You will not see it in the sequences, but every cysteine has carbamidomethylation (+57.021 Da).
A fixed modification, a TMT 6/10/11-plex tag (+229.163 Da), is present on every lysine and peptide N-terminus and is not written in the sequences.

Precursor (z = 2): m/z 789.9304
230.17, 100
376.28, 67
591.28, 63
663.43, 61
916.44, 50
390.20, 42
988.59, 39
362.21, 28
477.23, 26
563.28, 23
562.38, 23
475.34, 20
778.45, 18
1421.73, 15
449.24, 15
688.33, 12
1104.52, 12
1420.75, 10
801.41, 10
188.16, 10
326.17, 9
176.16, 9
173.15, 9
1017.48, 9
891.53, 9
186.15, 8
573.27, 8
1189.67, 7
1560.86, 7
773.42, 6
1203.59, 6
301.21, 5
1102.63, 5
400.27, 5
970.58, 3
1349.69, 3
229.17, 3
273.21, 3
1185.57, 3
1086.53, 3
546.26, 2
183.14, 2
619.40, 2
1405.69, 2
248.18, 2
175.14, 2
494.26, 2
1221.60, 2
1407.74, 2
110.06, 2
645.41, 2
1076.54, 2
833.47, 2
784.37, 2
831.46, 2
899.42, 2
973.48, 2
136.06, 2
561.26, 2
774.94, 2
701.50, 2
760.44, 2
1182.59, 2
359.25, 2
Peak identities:
  376.28 y1
  475.34 y2
  562.38 y3
  663.43 y4
  778.45 y5
  891.53 y6
  988.59 y7
  1102.63 y8
  1189.67 y9
  390.20 b1
  477.23 b2
  591.28 b3
  688.33 b4
  801.41 b5
  916.44 b6
  1104.52 b8
  1203.59 b9
  359.25 y1-NH3
  645.41 y4-H2O
  760.44 y5-H2O
  970.58 y7-H2O
  573.27 b3-H2O
  899.42 b6-NH3
  1185.57 b9-H2O
  362.21 a1
  449.24 a2
  563.28 a3
  773.42 a5
  326.17 int PLD
  230.17 cleaved tag
Best hit: CSNPLDTSVK
Match confidence: 99%
PTMs: only the fixed ones; Molecular formula: C61[13C]8H117N15[15N]2O22S; Monoisotopic mass: 1577.8489 Da; Precursor mass error: -1.7 ppm; Share of listed intensity explained: 83%; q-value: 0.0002

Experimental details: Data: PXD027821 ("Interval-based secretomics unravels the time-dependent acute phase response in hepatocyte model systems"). The analysed material came from Homo sapiens. Recorded for this sample: material: secretome (cell culture supernatant). Digestion was done with trypsin. Run on Q Exactive.